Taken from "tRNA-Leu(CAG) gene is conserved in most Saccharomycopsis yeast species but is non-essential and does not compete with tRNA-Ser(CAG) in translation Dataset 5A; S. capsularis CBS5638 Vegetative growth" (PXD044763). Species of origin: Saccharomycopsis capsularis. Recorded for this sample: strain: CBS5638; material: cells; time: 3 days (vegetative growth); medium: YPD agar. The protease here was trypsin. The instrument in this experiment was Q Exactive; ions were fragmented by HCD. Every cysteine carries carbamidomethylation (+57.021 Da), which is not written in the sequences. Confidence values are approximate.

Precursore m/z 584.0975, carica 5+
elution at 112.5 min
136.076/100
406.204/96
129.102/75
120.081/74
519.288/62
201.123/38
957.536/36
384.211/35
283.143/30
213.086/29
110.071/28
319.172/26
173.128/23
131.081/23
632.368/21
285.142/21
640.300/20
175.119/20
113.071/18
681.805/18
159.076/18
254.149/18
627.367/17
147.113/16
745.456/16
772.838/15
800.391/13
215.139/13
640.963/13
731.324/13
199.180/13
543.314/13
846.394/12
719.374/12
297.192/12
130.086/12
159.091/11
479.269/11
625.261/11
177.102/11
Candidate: GTLEGHNGWVTSLATTPAKPDLLLSGSR + a potassium ion in place of a proton (+37.956 Da) (site open)
Confidence: 0.40
Neutral mass: 2915.451 Da
Peaks accounted for: Imm-H at 110.071 | a2 at 131.081 | b2 at 159.076 | Imm-W at 159.091 | internal VT-CO at 173.128 | y1 at 175.119 | internal VT at 201.123 | internal PD at 213.086 | internal TL at 215.139 | b3-H2O at 254.149 | internal PAK at 297.192 | y3 at 319.172 | y4 at 406.204 | y9^2 at 479.269 | y5 at 519.288 | y10^2 at 543.314 | y12^2 at 627.367 | y6 at 632.368 | b14^2 at 731.324 | y7 at 745.456 | y9 at 957.536